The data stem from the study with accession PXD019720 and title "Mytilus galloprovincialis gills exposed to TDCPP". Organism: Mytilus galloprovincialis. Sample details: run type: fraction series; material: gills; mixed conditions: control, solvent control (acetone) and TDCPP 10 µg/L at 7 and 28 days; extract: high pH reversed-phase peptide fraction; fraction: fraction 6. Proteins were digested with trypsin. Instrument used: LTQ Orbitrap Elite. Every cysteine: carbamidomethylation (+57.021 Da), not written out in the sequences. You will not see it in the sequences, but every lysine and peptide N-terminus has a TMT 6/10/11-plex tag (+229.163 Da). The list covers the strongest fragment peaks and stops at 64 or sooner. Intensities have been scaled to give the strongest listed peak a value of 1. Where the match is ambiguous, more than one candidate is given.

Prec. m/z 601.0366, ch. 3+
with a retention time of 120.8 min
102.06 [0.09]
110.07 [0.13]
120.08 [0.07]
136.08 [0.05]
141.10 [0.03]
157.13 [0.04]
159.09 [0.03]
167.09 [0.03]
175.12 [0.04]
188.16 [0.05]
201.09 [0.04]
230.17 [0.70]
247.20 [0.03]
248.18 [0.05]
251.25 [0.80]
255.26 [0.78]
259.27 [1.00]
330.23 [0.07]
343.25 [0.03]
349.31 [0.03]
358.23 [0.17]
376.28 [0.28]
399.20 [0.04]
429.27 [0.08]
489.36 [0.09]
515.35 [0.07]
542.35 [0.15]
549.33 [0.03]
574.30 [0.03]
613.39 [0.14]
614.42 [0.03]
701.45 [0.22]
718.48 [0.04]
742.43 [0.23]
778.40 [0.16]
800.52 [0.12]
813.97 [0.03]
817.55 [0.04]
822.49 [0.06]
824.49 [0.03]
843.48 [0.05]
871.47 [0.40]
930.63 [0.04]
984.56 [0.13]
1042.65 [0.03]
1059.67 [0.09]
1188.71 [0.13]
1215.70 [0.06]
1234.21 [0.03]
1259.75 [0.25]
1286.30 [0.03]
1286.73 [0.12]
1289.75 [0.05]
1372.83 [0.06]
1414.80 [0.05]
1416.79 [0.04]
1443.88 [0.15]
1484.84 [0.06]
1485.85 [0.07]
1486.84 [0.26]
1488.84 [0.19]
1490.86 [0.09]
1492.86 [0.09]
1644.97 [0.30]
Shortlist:
1. QALAEELVSVRK: 99%
Calculated monoisotopic mass: 1800.0875 Da | Precursor error: +0.3 ppm | Explained intensity: 42% | Protein: Rootletin (MGAL_10B030738, A0A8B6DTX0) | Neutral mass: 1800.088 Da
Assignments: y1 (376.28), y4 (718.48), y5 (817.55), y6 (930.63), y7 (1059.67), y8 (1188.71), y9 (1259.75), y10 (1372.83), y11 (1443.88), b1 (358.23), b2 (429.27), b3 (542.35), b4 (613.39), b5 (742.43), b6 (871.47), b7 (984.56), y2-NH3 (515.35), y3-NH3 (614.42), y4-NH3 (701.45), y5-NH3 (800.52), y7-NH3 (1042.65), a1 (330.23), a6 (843.48), immonium E (102.06), whole tag (230.17)